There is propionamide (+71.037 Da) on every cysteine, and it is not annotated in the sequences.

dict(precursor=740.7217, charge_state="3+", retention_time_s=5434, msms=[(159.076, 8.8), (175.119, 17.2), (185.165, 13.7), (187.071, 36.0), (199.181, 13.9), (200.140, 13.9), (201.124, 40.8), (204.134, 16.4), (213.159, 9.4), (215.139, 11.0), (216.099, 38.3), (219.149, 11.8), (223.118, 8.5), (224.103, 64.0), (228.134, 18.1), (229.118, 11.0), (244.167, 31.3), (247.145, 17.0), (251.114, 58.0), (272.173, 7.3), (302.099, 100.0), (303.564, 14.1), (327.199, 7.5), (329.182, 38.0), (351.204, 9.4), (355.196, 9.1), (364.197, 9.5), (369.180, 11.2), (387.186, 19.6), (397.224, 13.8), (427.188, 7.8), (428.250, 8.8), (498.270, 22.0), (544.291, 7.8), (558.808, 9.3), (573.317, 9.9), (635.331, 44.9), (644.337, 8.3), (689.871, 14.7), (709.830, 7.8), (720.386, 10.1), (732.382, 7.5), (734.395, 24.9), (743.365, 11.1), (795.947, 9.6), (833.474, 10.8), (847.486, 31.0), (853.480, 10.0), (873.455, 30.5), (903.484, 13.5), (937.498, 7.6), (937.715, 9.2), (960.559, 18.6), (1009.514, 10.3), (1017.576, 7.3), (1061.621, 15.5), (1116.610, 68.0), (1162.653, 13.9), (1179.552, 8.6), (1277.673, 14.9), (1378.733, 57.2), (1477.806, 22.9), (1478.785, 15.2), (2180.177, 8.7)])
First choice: ADDITNLVTDTTLLVHFFGK, 99%
Mods: none | Elemental formula: C101H158N24O32 | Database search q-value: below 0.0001 | Protein's organism: Bos taurus | Observed mass: 2219.143 Da | Order taken from the database: A1-D2, T5-N6, G19-K20
Matched peaks: a2 159.076, b2 187.071, y2 204.134, b3 302.099, ITN internal 329.182, y3 351.204, TNLV internal 428.250, y4 498.270, y10-NH3++ 573.317, y5 635.331, y12++ 689.871, y6 734.395, b7 743.365, y14++ 795.947, y7 847.486, y16++ 903.484, y8 960.559, y9 1061.621, y10 1162.653, y11 1277.673, y12 1378.733, y13 1477.806

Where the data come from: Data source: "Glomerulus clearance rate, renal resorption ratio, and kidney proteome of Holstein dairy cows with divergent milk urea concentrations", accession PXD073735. Material from Bos taurus was analysed. Experimental condition: strain: German Holstein; material: kidney cortex and medulla; medium: total mixed ration, 15% crude protein. Digestion of the proteins employed trypsin. Data were collected on Q Exactive HF.